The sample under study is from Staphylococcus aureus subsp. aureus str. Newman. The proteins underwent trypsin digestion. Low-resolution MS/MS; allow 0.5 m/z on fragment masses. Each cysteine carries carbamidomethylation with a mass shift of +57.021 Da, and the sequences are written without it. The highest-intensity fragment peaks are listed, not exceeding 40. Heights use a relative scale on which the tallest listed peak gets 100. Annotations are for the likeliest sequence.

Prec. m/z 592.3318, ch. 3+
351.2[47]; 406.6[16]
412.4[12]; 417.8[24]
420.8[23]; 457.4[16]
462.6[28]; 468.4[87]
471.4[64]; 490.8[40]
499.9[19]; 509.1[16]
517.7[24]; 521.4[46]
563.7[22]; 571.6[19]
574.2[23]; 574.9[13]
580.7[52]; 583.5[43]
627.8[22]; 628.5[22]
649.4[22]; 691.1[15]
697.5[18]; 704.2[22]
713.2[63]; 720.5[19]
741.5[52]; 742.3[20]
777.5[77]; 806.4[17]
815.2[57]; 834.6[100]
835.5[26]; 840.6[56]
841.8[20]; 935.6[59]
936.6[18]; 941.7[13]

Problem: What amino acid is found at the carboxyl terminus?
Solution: Lysine (K)

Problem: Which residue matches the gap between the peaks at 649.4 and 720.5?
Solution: Gap of 71.1 observed, consistent with residue mass 71.0 for alanine (A).

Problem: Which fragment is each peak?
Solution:
351.2 y3 +GFK
521.4 y5 +GI
649.4 y6 +Q
720.5 y7 +A
777.5 y8 +G
834.6 y9 +G
417.8 y9(2+)
935.6 y10 +T
468.4 y10(2+)
517.7 y11(2+) +V
840.6 b8
420.8 b8(2+)
941.7 b9 +T
471.4 b9(2+)
499.9 b10(2+) +G
627.8 b13(2+) +GAQ
713.2 b15(2+) +GI
815.2 b17(2+) +GF
462.6 b9-H2O(2+)
704.2 b15-H2O(2+)
741.5 b7 or b16(2+)
835.5 y9 13C
841.8 b8 13C
936.6 y10 13C

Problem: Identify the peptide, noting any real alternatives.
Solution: TNNKVALVTGGAQGIGFK (99%)